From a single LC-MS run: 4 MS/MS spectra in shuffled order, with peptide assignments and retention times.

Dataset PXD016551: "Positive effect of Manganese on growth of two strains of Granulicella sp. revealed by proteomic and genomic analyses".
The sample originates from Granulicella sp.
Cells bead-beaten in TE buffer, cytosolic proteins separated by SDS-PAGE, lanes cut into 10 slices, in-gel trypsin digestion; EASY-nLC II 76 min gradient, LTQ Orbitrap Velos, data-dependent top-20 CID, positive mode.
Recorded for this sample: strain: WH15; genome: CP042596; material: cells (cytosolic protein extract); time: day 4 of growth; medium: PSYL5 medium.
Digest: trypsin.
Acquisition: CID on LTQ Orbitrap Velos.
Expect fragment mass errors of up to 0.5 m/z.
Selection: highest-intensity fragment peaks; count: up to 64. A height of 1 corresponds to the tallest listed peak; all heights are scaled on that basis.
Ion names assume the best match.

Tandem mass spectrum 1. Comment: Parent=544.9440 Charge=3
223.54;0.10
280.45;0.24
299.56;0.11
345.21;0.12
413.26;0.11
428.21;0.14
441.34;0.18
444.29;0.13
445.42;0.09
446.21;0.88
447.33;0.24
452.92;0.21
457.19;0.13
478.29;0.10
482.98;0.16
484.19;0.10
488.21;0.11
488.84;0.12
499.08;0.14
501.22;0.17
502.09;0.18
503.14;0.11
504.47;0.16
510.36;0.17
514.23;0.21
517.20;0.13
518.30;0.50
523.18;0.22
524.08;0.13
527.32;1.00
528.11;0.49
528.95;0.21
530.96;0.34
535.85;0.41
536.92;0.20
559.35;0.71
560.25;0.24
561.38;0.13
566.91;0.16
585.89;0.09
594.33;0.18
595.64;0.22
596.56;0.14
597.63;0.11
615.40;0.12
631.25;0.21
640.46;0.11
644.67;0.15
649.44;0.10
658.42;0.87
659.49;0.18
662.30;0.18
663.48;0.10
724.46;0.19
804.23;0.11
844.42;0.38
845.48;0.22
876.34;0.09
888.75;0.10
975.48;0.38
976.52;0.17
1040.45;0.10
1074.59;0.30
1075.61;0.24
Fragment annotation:
y4: 446.21
y5: 559.35
y6: 658.42
y8^2: 452.92
y9^2: 510.36
y10^2: 566.91
y11^2: 595.64
b4: 345.21
b5: 444.29
b9: 844.42
b10: 975.48
b10^2: 488.21
b11: 1074.59
b12^2: 594.33
y4-18: 428.21
b6 or y9-18^2: 501.22
y4 iso1: 447.33
y5 iso1: 560.25
y6 iso1: 659.49
b9 iso1: 845.48
b10 iso1: 976.52
b11 iso1: 1075.61
Top candidate: SGLSVGLDDMVIPDSK
Estimated confidence: 0.99
RT: 66.3 min

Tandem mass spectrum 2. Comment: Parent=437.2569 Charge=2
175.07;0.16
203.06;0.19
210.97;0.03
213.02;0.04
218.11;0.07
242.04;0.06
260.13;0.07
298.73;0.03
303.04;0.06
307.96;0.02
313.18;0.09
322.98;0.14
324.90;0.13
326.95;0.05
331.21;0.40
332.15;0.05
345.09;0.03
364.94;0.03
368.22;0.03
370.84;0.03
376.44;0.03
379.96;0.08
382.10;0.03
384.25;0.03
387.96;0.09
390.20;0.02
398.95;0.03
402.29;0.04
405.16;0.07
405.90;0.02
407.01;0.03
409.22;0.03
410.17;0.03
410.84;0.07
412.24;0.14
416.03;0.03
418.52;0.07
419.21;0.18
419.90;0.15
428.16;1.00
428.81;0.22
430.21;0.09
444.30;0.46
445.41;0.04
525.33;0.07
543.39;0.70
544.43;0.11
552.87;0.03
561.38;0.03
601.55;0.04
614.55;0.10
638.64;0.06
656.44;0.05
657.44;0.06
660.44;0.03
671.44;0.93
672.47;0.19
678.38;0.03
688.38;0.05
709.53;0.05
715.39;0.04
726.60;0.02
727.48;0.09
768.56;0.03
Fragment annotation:
y2: 218.11
y3: 331.21
y4: 444.30
y5: 543.39
y6: 614.55
y7: 671.44
b2: 203.06
b3: 260.13
b5: 430.21
b7: 656.44
b8: 727.48
b3-18: 242.04
b5-18: 412.24
a2: 175.07
b4-18 or y3-18: 313.18
p-18^2: 428.16
y4 iso1: 445.41
y5 iso1: 544.43
y7 iso1: 672.47
Top candidate: DSGAVILAK
Estimated confidence: 0.99
RT: 29.5 min

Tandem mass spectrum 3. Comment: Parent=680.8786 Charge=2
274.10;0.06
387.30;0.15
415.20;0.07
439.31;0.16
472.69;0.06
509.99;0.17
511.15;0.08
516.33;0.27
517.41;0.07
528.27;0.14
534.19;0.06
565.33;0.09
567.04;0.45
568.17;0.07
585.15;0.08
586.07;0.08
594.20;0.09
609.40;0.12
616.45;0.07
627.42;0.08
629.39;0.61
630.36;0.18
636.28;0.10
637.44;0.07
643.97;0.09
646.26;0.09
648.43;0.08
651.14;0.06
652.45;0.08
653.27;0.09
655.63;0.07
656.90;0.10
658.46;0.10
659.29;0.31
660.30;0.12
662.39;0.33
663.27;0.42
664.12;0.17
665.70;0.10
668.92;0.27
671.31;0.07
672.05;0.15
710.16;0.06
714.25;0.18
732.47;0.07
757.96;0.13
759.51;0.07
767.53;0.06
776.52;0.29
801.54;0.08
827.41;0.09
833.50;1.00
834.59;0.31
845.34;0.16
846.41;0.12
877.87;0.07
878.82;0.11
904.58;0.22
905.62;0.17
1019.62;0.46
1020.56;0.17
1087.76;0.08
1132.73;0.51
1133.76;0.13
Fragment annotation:
y2: 274.10
y3: 387.30
y4: 516.33
y5: 629.39
y6: 776.52
y7: 833.50
y8: 904.58
y9: 1019.62
y10: 1132.73
y10^2: 567.04
y11^2: 616.45
b5: 528.27
b7: 732.47
b8: 845.34
b10: 1087.76
y6-17: 759.51
b4-18: 439.31
b8-18: 827.41
p-18^2: 672.05
y4 iso1: 517.41
y5 iso1: 630.36
y7 iso1: 834.59
y9 iso1: 1020.56
y10 iso1: 1133.76
Top candidate: EVIDAGFLELVR
Estimated confidence: 0.99
RT: 76.9 min

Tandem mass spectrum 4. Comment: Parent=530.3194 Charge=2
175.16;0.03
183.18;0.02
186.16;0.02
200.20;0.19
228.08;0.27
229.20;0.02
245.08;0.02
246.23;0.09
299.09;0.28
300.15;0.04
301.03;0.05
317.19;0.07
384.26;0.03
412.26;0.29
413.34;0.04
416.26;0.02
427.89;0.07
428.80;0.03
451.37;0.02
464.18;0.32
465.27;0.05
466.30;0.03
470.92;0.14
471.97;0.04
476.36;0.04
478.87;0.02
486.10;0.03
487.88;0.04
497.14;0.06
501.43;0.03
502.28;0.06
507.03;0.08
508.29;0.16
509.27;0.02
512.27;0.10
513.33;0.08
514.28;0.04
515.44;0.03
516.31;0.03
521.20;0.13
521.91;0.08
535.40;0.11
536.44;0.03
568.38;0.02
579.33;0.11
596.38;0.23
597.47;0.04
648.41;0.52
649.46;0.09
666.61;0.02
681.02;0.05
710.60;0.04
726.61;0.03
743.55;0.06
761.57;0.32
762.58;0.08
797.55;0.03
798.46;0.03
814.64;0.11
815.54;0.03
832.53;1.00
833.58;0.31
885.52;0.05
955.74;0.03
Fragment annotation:
y1: 175.16
y2: 246.23
y3: 317.19
y4: 464.18
y5: 535.40
y6: 648.41
y7: 761.57
y8: 832.53
b2: 228.08
b3: 299.09
b4: 412.26
b6: 596.38
b8: 814.64
b9: 885.52
b5-17: 508.29
b6-17: 579.33
b8-17: 797.55
a2: 200.20
a4: 384.26
p-18^2: 521.20
b4 iso1: 413.34
y4 iso1: 465.27
b5-17 iso1: 509.27
y5 iso1: 536.44
b6 iso1: 597.47
y6 iso1: 649.46
y7 iso1: 762.58
y8 iso1: 833.58
Top candidate: NIALLAFAAR
Estimated confidence: 0.99
RT: 68.6 min